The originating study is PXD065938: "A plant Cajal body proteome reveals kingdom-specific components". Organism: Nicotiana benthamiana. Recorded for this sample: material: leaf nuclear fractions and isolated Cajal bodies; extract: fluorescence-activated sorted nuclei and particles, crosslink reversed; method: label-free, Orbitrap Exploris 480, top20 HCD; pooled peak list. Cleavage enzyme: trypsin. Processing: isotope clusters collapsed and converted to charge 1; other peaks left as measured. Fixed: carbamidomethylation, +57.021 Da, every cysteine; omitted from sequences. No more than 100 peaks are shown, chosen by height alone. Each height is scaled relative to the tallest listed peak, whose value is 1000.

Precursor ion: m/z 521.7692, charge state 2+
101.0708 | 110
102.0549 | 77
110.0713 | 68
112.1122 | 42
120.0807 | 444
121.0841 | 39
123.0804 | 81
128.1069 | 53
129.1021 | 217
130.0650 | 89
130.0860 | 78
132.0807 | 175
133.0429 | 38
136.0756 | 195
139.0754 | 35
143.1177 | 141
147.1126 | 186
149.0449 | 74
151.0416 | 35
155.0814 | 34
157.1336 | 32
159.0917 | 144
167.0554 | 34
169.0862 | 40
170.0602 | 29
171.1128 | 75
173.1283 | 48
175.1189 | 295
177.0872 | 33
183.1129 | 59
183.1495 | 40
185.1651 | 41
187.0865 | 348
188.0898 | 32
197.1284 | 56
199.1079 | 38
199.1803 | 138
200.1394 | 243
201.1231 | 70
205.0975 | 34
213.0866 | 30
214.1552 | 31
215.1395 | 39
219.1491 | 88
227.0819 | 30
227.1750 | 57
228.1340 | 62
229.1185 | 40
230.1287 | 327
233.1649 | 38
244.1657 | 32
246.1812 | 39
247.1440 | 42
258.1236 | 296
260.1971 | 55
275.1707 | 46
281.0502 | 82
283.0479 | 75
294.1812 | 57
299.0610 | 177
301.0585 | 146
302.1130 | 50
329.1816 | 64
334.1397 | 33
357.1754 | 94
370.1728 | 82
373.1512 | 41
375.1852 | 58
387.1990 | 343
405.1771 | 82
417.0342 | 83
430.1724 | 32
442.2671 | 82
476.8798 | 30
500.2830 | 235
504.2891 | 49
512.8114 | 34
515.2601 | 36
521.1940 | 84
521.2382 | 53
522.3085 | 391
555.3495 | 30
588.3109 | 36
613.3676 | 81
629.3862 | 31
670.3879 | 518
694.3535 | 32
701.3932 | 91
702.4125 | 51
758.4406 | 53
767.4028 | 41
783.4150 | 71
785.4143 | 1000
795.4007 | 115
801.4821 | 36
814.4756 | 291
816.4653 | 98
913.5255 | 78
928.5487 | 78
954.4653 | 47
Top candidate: AWDGLIPDR, 0.99
Mods: none | Share of listed intensity explained: 33% | Bonds covered: 6 of 8 | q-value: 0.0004 | Precursor neutral mass: 1041.524 Da | Order not shown by the fragments: A1-W2, P7-D8
Fragment ions:
m/z 175.1189: y1
m/z 387.1990: y3
m/z 500.2830: y4
m/z 613.3676: y5
m/z 670.3879: y6
m/z 785.4143: y7
m/z 258.1236: b2
m/z 373.1512: b3
m/z 430.1724: b4
m/z 370.1728: y3-NH3
m/z 767.4028: y7-H2O
m/z 954.4653: y8-NH3
m/z 230.1287: a2
m/z 159.0917: imm(W)